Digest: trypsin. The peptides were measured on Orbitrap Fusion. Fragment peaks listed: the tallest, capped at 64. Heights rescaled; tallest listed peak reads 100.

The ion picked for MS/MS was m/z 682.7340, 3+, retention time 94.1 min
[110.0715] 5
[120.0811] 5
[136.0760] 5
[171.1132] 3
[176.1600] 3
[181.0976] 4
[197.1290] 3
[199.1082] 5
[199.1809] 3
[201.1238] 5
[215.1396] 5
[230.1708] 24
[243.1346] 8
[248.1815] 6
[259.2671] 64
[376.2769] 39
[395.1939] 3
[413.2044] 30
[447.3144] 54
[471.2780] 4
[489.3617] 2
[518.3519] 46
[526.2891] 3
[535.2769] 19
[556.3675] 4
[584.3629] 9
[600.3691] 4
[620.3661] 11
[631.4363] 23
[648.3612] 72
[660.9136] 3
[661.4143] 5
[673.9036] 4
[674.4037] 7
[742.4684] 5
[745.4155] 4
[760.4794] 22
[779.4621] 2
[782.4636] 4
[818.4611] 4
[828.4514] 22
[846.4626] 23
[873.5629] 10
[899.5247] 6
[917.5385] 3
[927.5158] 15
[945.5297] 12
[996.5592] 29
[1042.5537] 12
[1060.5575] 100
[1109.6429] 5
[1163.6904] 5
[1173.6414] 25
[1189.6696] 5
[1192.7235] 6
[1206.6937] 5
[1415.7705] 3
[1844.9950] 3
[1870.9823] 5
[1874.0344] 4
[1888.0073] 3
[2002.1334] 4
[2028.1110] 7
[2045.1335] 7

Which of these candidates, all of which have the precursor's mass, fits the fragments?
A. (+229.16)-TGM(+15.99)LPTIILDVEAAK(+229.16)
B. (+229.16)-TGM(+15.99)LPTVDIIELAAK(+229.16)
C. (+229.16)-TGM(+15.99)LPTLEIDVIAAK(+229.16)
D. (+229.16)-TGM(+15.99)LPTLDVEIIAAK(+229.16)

(+229.16)-TGM(+15.99)LPTVDIIELAAK(+229.16), choice B. b and y ion matches: 7 for A, 14 for B, 9 for C and 11 for D.

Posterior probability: 99%
Labelled peaks: 171.1132 [PT-CO internal], 181.0976 [PT-H2O internal], 199.1082 [PT internal], 201.1238 [TV internal], 215.1396 [IE-CO internal], 230.1708 [cleaved tag], 243.1346 [IE internal], 376.2769 [y1], 413.2044 [PTVD internal], 447.3144 [y2], 471.2780 [b3-CH4SO], 518.3519 [y3], 526.2891 [PTVDI internal], 535.2769 [b3], 584.3629 [b4-CH4SO], 620.3661 [a4], 631.4363 [y4], 648.3612 [b4], 742.4684 [y5-H2O], 745.4155 [b5], 760.4794 [y5], 782.4636 [b6-CH4SO], 828.4514 [b6-H2O], 846.4626 [b6], 873.5629 [y6], 917.5385 [a7], 927.5158 [b7-H2O], 945.5297 [b7], 996.5592 [b8-CH4SO], 1042.5537 [b8-H2O], 1060.5575 [b8], 1109.6429 [b9-CH4SO], 1173.6414 [b9], 1415.7705 [b11]